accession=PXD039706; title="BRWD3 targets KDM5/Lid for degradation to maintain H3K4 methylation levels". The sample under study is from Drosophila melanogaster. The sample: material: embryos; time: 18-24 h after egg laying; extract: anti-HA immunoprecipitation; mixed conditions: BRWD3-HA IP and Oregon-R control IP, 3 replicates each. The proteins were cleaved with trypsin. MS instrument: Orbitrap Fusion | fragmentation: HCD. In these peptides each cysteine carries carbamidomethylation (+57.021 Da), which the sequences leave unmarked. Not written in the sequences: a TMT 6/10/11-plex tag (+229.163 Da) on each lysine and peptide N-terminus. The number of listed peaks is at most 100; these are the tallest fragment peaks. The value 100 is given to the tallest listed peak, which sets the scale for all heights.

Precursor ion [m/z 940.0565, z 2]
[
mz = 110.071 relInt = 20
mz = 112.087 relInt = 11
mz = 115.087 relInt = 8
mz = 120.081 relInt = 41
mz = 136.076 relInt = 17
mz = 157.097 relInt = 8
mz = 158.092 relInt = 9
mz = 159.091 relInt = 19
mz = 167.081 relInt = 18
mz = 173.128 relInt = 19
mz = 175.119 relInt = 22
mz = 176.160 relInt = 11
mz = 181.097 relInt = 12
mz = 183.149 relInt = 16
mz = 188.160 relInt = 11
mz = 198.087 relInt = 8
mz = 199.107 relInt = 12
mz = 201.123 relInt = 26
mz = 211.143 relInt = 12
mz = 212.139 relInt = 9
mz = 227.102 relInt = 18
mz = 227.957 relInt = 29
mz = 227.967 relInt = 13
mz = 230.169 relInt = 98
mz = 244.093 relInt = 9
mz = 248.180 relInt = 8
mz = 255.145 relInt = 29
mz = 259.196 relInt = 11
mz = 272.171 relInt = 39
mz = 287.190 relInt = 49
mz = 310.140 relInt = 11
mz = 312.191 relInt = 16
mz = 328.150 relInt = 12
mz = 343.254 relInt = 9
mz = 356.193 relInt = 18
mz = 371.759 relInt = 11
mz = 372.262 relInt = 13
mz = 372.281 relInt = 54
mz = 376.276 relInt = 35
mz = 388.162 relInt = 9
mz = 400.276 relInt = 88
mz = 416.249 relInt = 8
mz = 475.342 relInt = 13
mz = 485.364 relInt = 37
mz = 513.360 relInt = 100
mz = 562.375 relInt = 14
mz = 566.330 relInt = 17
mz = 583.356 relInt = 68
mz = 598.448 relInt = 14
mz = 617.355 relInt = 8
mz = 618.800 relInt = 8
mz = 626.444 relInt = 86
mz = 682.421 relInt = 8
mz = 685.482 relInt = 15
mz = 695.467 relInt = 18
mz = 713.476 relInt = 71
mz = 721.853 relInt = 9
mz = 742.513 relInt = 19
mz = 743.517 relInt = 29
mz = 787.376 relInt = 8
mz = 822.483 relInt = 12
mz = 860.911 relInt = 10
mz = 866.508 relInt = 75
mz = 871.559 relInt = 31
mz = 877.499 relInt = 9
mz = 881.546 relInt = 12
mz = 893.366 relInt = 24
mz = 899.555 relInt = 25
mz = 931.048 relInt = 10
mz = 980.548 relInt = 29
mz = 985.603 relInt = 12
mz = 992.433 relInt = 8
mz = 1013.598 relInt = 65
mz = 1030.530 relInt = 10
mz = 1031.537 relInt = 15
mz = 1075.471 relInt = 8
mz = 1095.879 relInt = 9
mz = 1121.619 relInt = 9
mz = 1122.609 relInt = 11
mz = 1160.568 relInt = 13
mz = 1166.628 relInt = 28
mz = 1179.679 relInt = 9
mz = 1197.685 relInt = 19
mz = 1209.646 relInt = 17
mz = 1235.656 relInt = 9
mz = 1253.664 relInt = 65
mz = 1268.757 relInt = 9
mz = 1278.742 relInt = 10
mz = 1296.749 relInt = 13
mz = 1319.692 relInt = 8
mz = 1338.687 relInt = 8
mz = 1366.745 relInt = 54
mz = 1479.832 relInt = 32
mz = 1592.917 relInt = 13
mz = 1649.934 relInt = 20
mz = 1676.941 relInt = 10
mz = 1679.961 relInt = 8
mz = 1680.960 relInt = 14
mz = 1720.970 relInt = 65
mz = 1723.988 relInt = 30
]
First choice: GLLLSWNPSVPLTPR
Confidence: almost certain, 99%
Precursor mass error: +2.9 ppm | Bonds covered: 11 of 14 | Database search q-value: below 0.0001 | From protein: Protein Obscurin (Obsc, A8DYP0) | Order not fixed by the main ion series: P8-S9, P11-T13
Fragment annotation: Imm-R-NH3 = 112.087 | y1-NH3 = 158.092 | Imm-W = 159.091 | LS-CO internal = 173.128 | y1 = 175.119 | TP-H2O internal = 181.097 | PL-CO internal = 183.149 | TP internal = 199.107 | LS internal = 201.123 | PL internal = 211.143 | cleaved tag = 230.169 | y2-NH3 = 255.145 | a1 = 259.196 | y2 = 272.171 | b1 = 287.190 | PLT internal = 312.191 | y3-NH3 = 356.193 | a2 = 372.281 | SWN internal = 388.162 | b2 = 400.276 | a3 = 485.364 | b3 = 513.360 | y5-NH3 = 566.330 | y5 = 583.356 | a4 = 598.448 | b4 = 626.444 | y6 = 682.421 | a5 = 685.482 | b5-H2O = 695.467 | b5 = 713.476 | y8 = 866.508 | a6 = 871.559 | b6-H2O = 881.546 | b6 = 899.555 | precursor-H2O++ = 931.048 | y9 = 980.548 | a7 = 985.603 | b7 = 1013.598 | y10 = 1166.628 | b9-H2O = 1179.679 | b9 = 1197.685 | y11-H2O = 1235.656 | y11 = 1253.664 | a10 = 1268.757 | b10-H2O = 1278.742 | b10 = 1296.749 | y12 = 1366.745 | y13 = 1479.832 | y14 = 1592.917